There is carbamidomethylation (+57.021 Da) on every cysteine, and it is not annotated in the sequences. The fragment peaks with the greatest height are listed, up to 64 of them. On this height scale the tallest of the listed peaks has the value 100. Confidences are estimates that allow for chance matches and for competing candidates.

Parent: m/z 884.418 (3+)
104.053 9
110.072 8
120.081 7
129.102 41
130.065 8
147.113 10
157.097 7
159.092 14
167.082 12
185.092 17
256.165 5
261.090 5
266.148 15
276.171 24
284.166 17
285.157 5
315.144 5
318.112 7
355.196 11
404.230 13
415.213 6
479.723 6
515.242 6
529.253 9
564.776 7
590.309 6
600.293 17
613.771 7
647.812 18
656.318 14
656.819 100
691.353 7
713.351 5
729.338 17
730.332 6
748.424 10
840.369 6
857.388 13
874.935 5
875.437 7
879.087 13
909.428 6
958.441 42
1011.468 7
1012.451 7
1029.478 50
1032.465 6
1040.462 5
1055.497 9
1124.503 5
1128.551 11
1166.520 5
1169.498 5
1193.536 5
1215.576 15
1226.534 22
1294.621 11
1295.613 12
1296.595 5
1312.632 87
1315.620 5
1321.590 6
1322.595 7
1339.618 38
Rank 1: FKQWTSMMEGLPSVATQEANMHK
Confidence: very strong
Mods: none; Formula: C115H179N31O35S3; Matched intensity: 83%; Bonds covered: 19 of 22
Assigned peaks: 147.113: y1, 415.213: y3, 529.253: y4, 600.293: y5, 729.338: y6, 857.388: y7, 958.441: y8, 479.723: y8^2, 1029.478: y9, 515.242: y9^2, 1128.551: y10, 564.776: y10^2, 1215.576: y11, 1312.632: y12, 656.819: y12^2, 1124.503: y20^2, 276.171: b2, 404.230: b3, 590.309: b4, 691.353: b5, 909.428: b7, 1040.462: b8, 1169.498: b9, 1226.534: b10, 613.771: b10^2, 1339.618: b11, 129.102: y1-H2O, 840.369: y7-NH3, 1011.468: y9-H2O, 1012.451: y9-NH3, 1294.621: y12-H2O, 1295.613: y12-NH3, 647.812: y12-H2O^2, 1322.595: b11-NH3, 157.097: int(PS-CO), 167.082: int(PS-H2O), 185.092: int(PS), 261.090: int(ME), 315.144: int(QW), 318.112: int(MEG), 355.196: int(GLPS), 104.053: imm(M), 110.072: imm(H), 120.081: imm(F), 159.092: imm(W)

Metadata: Species: Homo sapiens. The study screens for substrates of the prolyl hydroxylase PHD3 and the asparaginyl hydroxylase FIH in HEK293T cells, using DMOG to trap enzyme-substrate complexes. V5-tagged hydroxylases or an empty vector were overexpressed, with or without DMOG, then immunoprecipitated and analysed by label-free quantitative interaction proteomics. The protein sample was treated with trypsin for digestion. The fragments were produced by HCD.